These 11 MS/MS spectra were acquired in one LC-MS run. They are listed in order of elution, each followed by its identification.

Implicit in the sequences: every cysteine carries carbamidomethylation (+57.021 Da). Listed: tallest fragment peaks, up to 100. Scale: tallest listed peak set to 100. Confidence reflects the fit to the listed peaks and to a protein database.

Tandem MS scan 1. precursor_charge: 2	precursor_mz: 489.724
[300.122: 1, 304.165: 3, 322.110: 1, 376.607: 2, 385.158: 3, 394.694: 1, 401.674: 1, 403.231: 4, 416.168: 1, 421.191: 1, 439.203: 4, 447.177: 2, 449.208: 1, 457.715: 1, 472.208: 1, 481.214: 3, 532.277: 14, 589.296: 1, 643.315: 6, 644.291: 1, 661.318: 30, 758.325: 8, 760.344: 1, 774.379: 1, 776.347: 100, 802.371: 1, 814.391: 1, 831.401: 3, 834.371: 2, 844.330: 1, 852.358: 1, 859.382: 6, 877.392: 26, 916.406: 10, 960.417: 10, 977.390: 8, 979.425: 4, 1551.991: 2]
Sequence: TTDEEVER
Assignment confidence: 0.99
Lower-ranked matches: none
Formula: C38H63N11O19
Calculated mass: 977.4302 Da
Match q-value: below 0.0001
Measured neutral mass: 977.433 Da
Stretches of unproven order: E7-R8
Annotation:
* 304.17 = y2
* 403.23 = y3
* 532.28 = y4
* 661.32 = y5
* 776.35 = y6
* 877.39 = y7
* 439.20 = y7^2
* 447.18 = b4
* 643.32 = y5-H2O
* 644.29 = y5-NH3
* 758.33 = y6-H2O
* 859.38 = y7-H2O
* 300.12 = b3-H2O
* 481.21 = p-NH3^2

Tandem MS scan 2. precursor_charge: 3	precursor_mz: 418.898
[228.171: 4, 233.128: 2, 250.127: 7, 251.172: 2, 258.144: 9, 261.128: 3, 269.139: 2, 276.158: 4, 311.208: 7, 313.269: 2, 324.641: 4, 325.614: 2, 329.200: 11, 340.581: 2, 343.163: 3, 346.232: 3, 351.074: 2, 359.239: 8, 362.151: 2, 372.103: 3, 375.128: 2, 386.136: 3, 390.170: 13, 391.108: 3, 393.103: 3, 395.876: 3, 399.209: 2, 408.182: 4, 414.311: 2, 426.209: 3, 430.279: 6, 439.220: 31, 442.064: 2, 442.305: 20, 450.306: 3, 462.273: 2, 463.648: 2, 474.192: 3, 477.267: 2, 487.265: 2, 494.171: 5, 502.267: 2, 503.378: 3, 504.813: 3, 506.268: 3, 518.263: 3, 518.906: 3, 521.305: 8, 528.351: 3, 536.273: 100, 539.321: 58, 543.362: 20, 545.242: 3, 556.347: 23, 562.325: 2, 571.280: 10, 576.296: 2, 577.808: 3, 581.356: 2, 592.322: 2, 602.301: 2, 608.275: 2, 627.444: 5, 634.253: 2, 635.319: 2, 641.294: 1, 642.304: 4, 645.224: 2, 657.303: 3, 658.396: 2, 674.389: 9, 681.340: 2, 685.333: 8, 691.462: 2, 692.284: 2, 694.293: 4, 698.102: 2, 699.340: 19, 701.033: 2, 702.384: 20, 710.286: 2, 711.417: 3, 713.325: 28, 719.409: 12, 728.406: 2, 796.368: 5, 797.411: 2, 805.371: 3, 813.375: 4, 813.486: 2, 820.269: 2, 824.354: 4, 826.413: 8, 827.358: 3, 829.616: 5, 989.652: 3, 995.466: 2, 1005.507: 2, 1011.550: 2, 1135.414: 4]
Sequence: KVTINYPYEK
Assignment confidence: 0.99
Lower-ranked matches: none
Formula: C59H91N13O17
Calculated mass: 1253.6656 Da
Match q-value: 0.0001
Species: Phytophthora nicotianae
Measured neutral mass: 1253.672 Da
Stretches of unproven order: K1-V2, T3-I4, E9-K10
Annotation:
* 276.16 = y2
* 439.22 = y3
* 536.27 = y4
* 699.34 = y5
* 813.38 = y6
* 228.17 = b2
* 442.31 = b4
* 556.35 = b5
* 719.41 = b6
* 258.14 = y2-H2O
* 518.26 = y4-H2O
* 311.21 = b3-H2O
* 539.32 = b5-NH3
* 702.38 = b6-NH3
* 414.31 = a4
* 528.35 = a5
* 390.17 = internal PYE

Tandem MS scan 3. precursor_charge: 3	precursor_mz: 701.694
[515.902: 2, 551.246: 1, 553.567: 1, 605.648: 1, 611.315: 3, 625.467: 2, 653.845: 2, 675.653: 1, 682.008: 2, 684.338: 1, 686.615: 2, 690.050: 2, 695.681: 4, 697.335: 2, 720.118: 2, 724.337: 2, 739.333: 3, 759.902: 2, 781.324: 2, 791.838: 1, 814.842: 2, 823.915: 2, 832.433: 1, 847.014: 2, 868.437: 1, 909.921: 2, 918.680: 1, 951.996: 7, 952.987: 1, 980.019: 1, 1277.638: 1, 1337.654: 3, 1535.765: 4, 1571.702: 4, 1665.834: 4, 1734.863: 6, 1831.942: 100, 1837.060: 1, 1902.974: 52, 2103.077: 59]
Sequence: AEAPAQTQTFNRPTELSNK
Assignment confidence: 0.90
Lower-ranked matches: none
Formula: C89H143N27O32
Calculated mass: 2102.0392 Da
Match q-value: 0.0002
Measured neutral mass: 2102.060 Da
Stretches of unproven order: A1-E2, T7-Q8, T9-K19
Annotation:
* 653.85 = y11^2
* 1535.77 = y13
* 832.43 = y14^2
* 1734.86 = y15
* 1831.94 = y16
* 611.32 = y16^3
* 1902.97 = y17
* 952.00 = y17^2
* 823.92 = y14-NH3^2
* 551.25 = b6-NH3
* 695.68 = p-H2O^3

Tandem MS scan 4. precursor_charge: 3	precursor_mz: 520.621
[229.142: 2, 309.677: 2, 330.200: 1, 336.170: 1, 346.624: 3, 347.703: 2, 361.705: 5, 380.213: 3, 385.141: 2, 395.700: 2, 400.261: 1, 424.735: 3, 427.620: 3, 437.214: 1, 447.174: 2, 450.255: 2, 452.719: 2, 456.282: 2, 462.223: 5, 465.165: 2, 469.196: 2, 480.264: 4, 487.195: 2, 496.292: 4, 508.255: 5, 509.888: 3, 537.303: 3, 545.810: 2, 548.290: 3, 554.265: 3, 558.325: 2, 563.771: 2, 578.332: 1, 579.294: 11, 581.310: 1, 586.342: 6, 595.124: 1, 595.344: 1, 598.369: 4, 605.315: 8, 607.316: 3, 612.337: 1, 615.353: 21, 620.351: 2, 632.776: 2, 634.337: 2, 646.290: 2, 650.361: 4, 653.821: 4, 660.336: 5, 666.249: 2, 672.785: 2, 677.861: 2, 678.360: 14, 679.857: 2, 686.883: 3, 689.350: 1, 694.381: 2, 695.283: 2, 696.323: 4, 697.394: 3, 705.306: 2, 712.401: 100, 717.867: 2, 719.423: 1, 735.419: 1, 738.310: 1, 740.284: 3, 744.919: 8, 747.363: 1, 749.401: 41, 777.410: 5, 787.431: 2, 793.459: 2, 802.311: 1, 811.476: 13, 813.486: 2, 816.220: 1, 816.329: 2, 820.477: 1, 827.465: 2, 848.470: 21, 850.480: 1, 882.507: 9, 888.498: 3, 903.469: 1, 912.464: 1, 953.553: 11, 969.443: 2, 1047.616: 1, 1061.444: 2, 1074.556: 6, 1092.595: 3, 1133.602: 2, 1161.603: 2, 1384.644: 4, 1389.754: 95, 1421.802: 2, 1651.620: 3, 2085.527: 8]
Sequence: AVEAVHAAVPGSAGPVK
Assignment confidence: 0.90
Lower-ranked matches: none
Formula: C69H114N20O21
Calculated mass: 1558.8467 Da
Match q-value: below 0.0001
Measured neutral mass: 1558.841 Da
Stretches of unproven order: E3-A4, S12-A13, G14-K17
Annotation:
* 400.26 = y4
* 558.33 = y6
* 615.35 = y7
* 712.40 = y8
* 811.48 = y9
* 882.51 = y10
* 953.55 = y11
* 545.81 = y12^2
* 595.34 = y13^2
* 1389.75 = y15
* 744.92 = y16^2
* 607.32 = b6
* 678.36 = b7
* 749.40 = b8
* 848.47 = b9
* 424.74 = b9^2
* 694.38 = y8-H2O
* 347.70 = y8-H2O^2
* 793.46 = y9-H2O
* 537.30 = y12-NH3^2
* 586.34 = y13-H2O^2
* 686.88 = y15-NH3^2
* 660.34 = b7-H2O
* 820.48 = a9

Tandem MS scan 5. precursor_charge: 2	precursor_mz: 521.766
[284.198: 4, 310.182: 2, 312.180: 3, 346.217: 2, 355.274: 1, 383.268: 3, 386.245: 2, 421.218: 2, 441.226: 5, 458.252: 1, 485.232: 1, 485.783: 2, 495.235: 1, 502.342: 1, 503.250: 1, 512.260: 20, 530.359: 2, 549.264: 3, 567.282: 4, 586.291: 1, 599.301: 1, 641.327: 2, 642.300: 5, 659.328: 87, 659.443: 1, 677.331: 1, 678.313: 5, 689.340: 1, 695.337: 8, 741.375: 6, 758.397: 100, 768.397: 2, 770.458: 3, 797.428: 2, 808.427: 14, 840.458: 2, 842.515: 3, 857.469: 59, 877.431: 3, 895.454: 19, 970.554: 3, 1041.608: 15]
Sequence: FSLQQEYK
Assignment confidence: 0.90
Lower-ranked matches: none
Formula: C48H71N11O15
Calculated mass: 1041.5131 Da
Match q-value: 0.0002
Measured neutral mass: 1041.517 Da
Stretches of unproven order: Q5-E6, Y7-K8
Annotation:
* 310.18 = y2
* 567.28 = y4
* 695.34 = y5
* 808.43 = y6
* 895.45 = y7
* 421.22 = y3-H2O
* 549.26 = y4-H2O
* 677.33 = y5-H2O
* 678.31 = y5-NH3
* 877.43 = y7-H2O
* 458.25 = b4-H2O
* 586.29 = b5-H2O
Looks chimeric with: ALVVFAEHR [z=2] - b3 284.20, y2 312.18, b4 383.27, y3 441.23, y4 512.26, y5 659.33, y6 758.40, y7 857.47, y8 970.55

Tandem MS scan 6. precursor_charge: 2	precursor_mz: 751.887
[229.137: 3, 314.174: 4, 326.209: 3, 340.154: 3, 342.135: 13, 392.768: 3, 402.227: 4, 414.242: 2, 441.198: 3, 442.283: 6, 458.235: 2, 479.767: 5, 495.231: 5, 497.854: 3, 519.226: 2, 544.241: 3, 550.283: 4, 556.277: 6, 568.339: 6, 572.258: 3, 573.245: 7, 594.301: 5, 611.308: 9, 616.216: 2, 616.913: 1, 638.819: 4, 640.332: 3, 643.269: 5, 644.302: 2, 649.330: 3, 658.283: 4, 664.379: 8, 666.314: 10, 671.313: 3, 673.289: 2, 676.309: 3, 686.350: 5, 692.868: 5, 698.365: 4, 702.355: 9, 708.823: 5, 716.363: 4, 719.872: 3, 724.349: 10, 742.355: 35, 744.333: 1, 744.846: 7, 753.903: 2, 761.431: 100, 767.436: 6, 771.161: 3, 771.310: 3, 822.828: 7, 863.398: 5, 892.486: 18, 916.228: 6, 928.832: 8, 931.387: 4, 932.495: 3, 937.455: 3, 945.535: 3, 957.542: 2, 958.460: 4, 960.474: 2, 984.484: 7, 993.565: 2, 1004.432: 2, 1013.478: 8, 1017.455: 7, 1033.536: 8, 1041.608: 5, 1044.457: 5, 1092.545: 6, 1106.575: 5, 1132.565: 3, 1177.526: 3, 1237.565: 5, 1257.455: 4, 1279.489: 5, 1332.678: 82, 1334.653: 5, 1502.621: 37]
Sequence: VAPEDVMPPPPPTR
Assignment confidence: 0.90
Lower-ranked matches: none
Formula: C67H107N17O20S
Calculated mass: 1501.7599 Da
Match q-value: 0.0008
Species: Phytophthora nicotianae
Measured neutral mass: 1501.759 Da
Stretches of unproven order: P3-E4, D5-V6, P9-R14
Annotation:
* 664.38 = y6
* 761.43 = y7
* 892.49 = y8
* 1106.58 = y10
* 1332.68 = y12
* 702.36 = y13^2
* 611.31 = b6
* 742.36 = b7
* 724.35 = b7-H2O
* 342.14 = internal PED
* 441.20 = internal PEDV

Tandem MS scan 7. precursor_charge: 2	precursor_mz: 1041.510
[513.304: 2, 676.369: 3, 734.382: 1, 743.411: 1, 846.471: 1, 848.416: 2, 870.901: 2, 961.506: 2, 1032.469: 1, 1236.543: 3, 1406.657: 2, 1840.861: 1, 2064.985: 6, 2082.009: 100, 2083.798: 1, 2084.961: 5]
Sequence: AGLTGLYGLDGSENSTGDQVK
Assignment confidence: 0.90
Lower-ranked matches: none
Formula: C87H140N24O35
Calculated mass: 2080.9913 Da
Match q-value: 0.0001
Measured neutral mass: 2081.005 Da
Stretches of unproven order: A1-L3, T4-L6, G8-L9, G11-E13, S15-K21
Annotation:
* 734.38 = y7
* 848.42 = y8
* 1236.54 = y12
* 1406.66 = y14
* 1840.86 = y18
* 513.30 = b6
* 676.37 = b7
* 846.47 = b9
* 961.51 = b10
* 2082.01 = p

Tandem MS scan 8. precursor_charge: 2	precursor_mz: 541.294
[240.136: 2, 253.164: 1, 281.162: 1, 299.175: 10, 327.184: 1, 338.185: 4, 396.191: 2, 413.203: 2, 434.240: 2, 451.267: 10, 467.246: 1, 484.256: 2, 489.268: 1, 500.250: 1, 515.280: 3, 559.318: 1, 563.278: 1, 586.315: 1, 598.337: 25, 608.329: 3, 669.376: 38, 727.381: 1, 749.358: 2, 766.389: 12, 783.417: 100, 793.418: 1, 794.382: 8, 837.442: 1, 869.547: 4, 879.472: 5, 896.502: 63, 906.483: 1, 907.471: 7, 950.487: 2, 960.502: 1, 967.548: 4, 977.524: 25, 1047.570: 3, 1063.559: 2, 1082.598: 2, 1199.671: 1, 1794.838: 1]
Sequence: NALNAFLYR
Assignment confidence: 0.99
Lower-ranked matches: none
Formula: C50H76N14O13
Calculated mass: 1080.5716 Da
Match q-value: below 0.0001
Species: Phytophthora nicotianae
Measured neutral mass: 1080.573 Da
Stretches of unproven order: none
Annotation:
* 338.19 = y2
* 451.27 = y3
* 598.34 = y4
* 669.38 = y5
* 783.42 = y6
* 896.50 = y7
* 967.55 = y8
* 299.18 = b3
* 484.26 = b5
* 907.47 = b8
* 434.24 = y3-NH3
* 766.39 = y6-NH3
* 879.47 = y7-NH3
* 281.16 = b3-H2O
* 396.19 = b4-NH3
* 727.38 = b7-NH3

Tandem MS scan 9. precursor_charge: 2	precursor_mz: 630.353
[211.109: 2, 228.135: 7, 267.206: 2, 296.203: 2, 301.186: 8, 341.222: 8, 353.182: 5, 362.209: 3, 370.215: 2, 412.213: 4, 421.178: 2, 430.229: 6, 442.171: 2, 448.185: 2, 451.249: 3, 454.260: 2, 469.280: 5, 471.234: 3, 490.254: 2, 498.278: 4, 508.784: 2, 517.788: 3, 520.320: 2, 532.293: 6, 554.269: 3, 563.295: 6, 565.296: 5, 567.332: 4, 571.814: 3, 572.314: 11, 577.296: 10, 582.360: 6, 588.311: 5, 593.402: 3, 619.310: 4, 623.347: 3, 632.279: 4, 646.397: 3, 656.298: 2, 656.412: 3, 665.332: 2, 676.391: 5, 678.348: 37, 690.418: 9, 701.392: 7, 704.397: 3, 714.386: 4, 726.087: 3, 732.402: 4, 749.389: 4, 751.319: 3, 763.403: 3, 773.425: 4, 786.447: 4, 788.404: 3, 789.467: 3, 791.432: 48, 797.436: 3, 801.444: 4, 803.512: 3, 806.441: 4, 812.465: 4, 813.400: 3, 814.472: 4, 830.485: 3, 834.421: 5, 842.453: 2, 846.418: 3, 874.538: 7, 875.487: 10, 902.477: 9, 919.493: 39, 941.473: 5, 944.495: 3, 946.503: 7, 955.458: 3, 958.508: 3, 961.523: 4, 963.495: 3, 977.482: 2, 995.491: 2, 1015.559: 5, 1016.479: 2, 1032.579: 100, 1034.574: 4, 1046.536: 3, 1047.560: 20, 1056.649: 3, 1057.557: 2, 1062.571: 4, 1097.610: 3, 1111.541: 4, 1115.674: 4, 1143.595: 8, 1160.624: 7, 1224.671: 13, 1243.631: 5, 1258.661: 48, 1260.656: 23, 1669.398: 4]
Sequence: VQLQLTFEPGK
Assignment confidence: 0.99
Lower-ranked matches: none
Formula: C58H94N14O17
Calculated mass: 1258.6921 Da
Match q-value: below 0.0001
Measured neutral mass: 1258.691 Da
Stretches of unproven order: P9-K11
Annotation:
* 301.19 = y3
* 430.23 = y4
* 577.30 = y5
* 678.35 = y6
* 791.43 = y7
* 919.49 = y8
* 1032.58 = y9
* 1160.62 = y10
* 228.14 = b2
* 341.22 = b3
* 469.28 = b4
* 582.36 = b5
* 830.49 = b7
* 412.21 = y4-H2O
* 773.43 = y7-H2O
* 902.48 = y8-NH3
* 451.25 = y8-H2O^2
* 1015.56 = y9-NH3
* 1143.60 = y10-NH3
* 571.81 = y10-H2O^2
* 572.31 = y10-NH3^2
* 211.11 = b2-NH3
* 812.47 = b7-H2O
* 362.21 = internal LTF

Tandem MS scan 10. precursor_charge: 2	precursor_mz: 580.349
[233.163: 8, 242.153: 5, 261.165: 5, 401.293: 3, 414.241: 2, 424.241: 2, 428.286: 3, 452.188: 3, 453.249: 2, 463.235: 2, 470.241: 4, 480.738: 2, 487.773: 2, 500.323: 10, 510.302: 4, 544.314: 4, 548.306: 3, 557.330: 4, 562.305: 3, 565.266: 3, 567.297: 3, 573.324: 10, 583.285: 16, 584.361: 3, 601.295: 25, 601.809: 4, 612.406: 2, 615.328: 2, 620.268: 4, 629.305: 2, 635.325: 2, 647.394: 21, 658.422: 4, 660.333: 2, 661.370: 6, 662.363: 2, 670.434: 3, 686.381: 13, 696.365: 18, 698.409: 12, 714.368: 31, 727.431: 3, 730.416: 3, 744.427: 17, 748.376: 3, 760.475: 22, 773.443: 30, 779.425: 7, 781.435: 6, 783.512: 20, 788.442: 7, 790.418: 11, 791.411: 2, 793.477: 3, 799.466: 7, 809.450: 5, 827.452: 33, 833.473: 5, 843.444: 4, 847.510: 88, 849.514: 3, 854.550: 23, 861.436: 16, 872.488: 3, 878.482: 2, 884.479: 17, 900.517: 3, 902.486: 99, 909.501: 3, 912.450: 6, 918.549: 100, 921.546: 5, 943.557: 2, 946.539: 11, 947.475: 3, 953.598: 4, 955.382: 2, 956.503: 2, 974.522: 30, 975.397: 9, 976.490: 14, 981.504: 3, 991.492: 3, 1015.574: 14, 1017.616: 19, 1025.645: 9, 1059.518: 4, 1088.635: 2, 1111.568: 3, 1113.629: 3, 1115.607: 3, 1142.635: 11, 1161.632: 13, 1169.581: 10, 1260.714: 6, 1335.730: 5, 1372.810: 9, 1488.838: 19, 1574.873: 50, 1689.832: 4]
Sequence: AAVASLM(+15.99)VLLR
Assignment confidence: 0.99
Lower-ranked matches: none
Formula: C51H94N14O14S
Calculated mass: 1158.6795 Da
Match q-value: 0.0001
Measured neutral mass: 1158.683 Da
Stretches of unproven order: L10-R11
Annotation:
* 401.29 = y3
* 647.39 = y5
* 760.48 = y6
* 847.51 = y7
* 918.55 = y8
* 1017.62 = y9
* 1088.64 = y10
* 242.15 = b3
* 660.33 = b7
* 872.49 = b9
* 783.51 = y7-CH4SO
* 854.55 = y8-CH4SO
* 900.52 = y8-H2O

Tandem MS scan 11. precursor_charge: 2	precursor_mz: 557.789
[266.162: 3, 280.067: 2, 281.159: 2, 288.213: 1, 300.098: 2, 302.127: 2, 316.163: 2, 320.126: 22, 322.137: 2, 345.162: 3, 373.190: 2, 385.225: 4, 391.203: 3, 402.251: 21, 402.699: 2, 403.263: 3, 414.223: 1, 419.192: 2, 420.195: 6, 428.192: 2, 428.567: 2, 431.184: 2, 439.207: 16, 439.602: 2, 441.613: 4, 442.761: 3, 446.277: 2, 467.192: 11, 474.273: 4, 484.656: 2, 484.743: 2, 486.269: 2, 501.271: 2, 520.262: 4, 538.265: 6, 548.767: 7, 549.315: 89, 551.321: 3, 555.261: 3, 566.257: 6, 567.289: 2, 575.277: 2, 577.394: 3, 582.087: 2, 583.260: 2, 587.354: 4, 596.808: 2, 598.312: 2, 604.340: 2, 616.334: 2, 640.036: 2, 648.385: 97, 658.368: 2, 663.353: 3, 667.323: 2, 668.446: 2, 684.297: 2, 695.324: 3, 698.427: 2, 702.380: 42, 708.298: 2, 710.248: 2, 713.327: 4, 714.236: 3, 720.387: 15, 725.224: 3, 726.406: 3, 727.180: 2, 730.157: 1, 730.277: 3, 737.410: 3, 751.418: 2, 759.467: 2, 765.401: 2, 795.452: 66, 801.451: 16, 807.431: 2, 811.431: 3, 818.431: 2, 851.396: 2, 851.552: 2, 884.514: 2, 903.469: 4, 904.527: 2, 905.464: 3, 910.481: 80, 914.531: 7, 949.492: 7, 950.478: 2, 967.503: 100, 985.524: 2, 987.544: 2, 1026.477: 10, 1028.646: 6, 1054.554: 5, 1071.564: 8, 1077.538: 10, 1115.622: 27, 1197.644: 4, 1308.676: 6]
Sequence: FGDFVFNIR
Assignment confidence: 0.99
Lower-ranked matches: none
Formula: C54H75N13O13
Calculated mass: 1113.5607 Da
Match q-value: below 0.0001
Measured neutral mass: 1113.563 Da
Stretches of unproven order: N7-R9
Annotation:
* 402.25 = y3
* 549.32 = y4
* 648.39 = y5
* 795.45 = y6
* 910.48 = y7
* 967.50 = y8
* 320.13 = b3
* 467.19 = b4
* 566.26 = b5
* 713.33 = b6
* 385.23 = y3-NH3
* 949.49 = y8-H2O
* 950.48 = y8-NH3
* 695.32 = b6-H2O
* 538.27 = a5
* 419.19 = internal GDFV
* 474.27 = internal VFNI

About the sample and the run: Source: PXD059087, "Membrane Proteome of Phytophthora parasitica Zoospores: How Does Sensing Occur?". The sample comes from Phytophthora nicotianae. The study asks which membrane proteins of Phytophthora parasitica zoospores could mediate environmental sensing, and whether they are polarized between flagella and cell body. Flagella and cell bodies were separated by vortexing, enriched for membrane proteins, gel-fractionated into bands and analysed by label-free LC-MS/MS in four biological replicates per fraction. Flagella and cell bodies separated, membrane proteins enriched (Mem-PER kit), SDS-PAGE gel bands trypsin-digested, C18 desalted; nanoElute C18 Aurora column, timsTOF Pro, positive DDA-PASEF, PEAKS label-free quantification. Experimental condition: material: zoospore flagella membrane fraction; time: zoospore stage; medium: V8 liquid medium, then 2% water agar for 7 days, zoospores released in water; extract: membrane-enriched (Mem-PER), SDS-PAGE gel band in-gel tryptic digest. Protease used: trypsin. Source instrument: timsTOF Pro.